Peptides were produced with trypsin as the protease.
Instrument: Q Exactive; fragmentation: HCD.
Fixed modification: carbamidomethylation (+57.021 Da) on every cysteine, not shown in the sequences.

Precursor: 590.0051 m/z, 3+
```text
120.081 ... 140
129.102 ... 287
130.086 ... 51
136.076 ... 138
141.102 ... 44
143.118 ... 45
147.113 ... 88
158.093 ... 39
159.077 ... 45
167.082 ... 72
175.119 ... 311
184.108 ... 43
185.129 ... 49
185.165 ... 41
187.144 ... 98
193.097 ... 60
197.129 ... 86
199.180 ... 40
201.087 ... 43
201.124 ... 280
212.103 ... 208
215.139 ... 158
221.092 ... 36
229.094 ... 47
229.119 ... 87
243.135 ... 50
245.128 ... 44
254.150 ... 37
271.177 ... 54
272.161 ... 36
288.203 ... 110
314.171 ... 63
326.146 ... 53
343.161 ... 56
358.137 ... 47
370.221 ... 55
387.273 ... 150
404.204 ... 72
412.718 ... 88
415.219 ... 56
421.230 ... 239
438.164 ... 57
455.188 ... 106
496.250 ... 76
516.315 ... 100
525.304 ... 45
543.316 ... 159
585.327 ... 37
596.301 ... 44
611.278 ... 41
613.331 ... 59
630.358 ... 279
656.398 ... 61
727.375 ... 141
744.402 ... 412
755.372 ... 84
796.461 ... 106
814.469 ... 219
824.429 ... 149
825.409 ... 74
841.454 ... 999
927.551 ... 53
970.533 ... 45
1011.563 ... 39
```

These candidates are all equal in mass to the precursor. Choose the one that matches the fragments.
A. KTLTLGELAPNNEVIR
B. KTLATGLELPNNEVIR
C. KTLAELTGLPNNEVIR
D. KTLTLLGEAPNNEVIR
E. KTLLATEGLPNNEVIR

The answer is C, KTLAELTGLPNNEVIR. The b and y ions that match come to 9 for A, 10 for B, 14 for C, 9 for D and 11 for E.

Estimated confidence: confident
Labelled peaks:
| m/z | ion |
|---|---|
| 841.454 | y7+ |
| 744.402 | y6+ |
| 175.119 | y1+ |
| 201.124 | int EV-CO |
| 630.358 | y5+ |
| 421.230 | y7++ |
| 814.469 | b8+ |
| 212.103 | int PN |
| 543.316 | b5+ |
| 215.139 | int TL |
| 387.273 | y3+ |
| 824.429 | y7-NH3+ |
| 727.375 | y6-NH3+ |
| 288.203 | y2+ |
| 455.188 | int PNNE |
| 796.461 | b8-H2O+ |
| 516.315 | y4+ |
| 187.144 | int TL-CO |
| 412.718 | y7-NH3++ |
| 229.119 | int EV |
| 197.129 | int TL-H2O |
| 314.171 | int LAE |
| 656.398 | b6+ |
| 613.331 | y5-NH3+ |
| 343.161 | int NEV |
| 415.219 | int TLAE |
| 370.221 | b7-H2O++ |
| 271.177 | y2-NH3+ |
| 927.551 | b9+ |
| 326.146 | int PNN |
| 243.135 | int EL |
| 185.129 | int LA |
| 229.094 | int NN |
| 358.137 | int NNE |
| 525.304 | b5-H2O+ |
| 159.077 | int TG |
| 201.087 | int AE |
| 184.108 | int PN-CO |
| 158.093 | y1-NH3+ |
| 1011.563 | y9+ |
| 272.161 | b5++ |